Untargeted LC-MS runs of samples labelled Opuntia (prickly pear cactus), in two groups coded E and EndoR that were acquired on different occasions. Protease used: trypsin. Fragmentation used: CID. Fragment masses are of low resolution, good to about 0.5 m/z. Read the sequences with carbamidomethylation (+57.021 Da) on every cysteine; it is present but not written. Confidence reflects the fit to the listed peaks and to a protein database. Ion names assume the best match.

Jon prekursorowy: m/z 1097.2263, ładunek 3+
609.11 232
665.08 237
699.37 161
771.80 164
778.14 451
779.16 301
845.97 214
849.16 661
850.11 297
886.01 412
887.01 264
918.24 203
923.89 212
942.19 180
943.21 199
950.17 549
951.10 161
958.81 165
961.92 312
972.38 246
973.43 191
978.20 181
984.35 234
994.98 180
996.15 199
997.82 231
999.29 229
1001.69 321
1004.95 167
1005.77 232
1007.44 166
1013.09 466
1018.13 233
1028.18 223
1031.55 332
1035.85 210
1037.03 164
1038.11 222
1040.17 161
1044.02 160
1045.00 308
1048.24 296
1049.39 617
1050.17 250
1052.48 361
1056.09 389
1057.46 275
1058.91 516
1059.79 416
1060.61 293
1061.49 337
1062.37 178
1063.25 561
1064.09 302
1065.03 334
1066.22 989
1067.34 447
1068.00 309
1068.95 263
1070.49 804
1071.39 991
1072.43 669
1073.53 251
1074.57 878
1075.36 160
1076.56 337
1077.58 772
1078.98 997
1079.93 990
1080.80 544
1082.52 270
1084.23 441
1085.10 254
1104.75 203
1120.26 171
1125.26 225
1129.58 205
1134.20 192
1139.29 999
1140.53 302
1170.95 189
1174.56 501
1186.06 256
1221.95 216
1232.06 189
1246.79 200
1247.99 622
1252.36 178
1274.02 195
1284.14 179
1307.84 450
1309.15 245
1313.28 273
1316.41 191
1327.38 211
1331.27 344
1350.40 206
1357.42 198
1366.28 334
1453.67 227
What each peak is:
665.08: y5
778.14: y6
849.16: y7
950.17: y8
1063.25: y9
1134.20: y10
1005.77: y18++
1139.29: y21++
1174.56: y22++
1316.41: y25++
1366.28: y26++
942.19: b10
999.29: b20++
961.92: b19-H2O++
850.11: y7 13C
951.10: y8 13C
1064.09: y9 13C
Candidate: TGLISSVGNLAAPVEEW[+15.9949]TVGGTALTALM[+15.9949]DVER (prob. 0.35); else something else (prob. 0.65)